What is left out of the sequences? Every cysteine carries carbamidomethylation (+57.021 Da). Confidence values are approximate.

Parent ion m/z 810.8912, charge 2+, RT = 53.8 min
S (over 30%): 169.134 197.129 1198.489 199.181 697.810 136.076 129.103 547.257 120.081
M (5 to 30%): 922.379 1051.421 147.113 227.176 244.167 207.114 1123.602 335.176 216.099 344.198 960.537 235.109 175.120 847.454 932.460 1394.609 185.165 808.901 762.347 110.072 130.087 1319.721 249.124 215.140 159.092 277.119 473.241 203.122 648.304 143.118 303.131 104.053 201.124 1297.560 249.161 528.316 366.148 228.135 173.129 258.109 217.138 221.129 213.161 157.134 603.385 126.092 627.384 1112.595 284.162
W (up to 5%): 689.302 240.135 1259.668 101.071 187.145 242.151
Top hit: LLPVFECNTPDGMK - 0.99
Elemental formula: C71H113N17O22S2 | Calculated monoisotopic mass: 1619.7688 Da | Precursor mass error: -0.6 ppm | Matched intensity: 43% | Bond coverage: 10 of 13 | Measured neutral mass: 1619.768 Da | Residues whose order the peaks leave open: P10-D11, G12-M13
Marked peaks: 147.11 (y1); 335.18 (y3); 547.26 (y5); 648.30 (y6); 762.35 (y7); 922.38 (y8); 1051.42 (y9); 1198.49 (y10); 1297.56 (y11); 1394.61 (y12); 697.81 (y12 2+); 227.18 (b2); 129.10 (y1-H2O); 130.09 (y1-NH3); 689.30 (y12-NH3 2+); 199.18 (a2); 344.20 (internal PVF); 473.24 (internal PVFE); 104.05 (immonium M); 120.08 (immonium F)

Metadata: Proteins extracted from anaerobic cultures, FASP trypsin digestion (30 kDa filters), desalted; 1 µg peptides on XSelect CSH C18 nanoLC, 90 min gradient, Orbitrap Fusion DDA, HCD MS2 at 30,000 resolution, 5 m/z isolation window. Sample conditions: organism: mouse cecal microbiota; treatment: 100% U-13C glucose labelling; medium: deoxygenated M9 medium with 0.3 g/L sodium thioglycolate; setting: anaerobic incubation. The proteins were cleaved with trypsin. The measurements used Orbitrap Fusion Lumos as the mass spectrometer and HCD for fragmentation.